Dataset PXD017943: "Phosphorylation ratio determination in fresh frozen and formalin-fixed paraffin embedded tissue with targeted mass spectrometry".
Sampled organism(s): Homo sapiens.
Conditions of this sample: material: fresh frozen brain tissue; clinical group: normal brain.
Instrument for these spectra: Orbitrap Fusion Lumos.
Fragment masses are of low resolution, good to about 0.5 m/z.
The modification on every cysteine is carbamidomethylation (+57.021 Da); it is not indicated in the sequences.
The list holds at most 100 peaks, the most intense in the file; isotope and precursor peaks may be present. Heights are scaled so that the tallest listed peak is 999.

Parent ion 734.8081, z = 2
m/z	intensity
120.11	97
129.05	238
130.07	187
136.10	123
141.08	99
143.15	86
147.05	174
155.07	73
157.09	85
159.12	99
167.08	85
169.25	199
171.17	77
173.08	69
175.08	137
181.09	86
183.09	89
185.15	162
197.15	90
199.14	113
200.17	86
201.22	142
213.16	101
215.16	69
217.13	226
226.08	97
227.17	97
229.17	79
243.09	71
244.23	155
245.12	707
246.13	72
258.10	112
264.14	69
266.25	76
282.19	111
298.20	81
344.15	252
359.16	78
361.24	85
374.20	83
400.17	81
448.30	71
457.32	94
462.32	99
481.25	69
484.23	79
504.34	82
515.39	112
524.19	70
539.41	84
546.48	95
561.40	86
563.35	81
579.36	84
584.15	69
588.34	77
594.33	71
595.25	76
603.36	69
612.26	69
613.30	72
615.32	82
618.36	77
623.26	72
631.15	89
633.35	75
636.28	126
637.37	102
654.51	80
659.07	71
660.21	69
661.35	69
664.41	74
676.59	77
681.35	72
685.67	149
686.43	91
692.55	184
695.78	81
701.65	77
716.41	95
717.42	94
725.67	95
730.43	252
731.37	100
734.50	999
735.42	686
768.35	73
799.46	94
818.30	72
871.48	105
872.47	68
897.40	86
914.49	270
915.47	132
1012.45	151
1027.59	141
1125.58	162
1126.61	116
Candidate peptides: {"DEIVDIDDPET[Phospho]K": "75%", "DEVIDIDDPET[Phospho]K": "20%"}
These differ by one swap of neighbours.
Fragment annotation under the best match:
  245.12 b2
  914.49 y8-H3PO4
  344.15 y6-H3PO4++
  129.05 y1-H2O
  217.13 a2
  147.05 y1
  1012.45 y8 or b9
  799.46 y7-H3PO4
  457.32 b4
  897.40 y7
  359.16 y3-H3PO4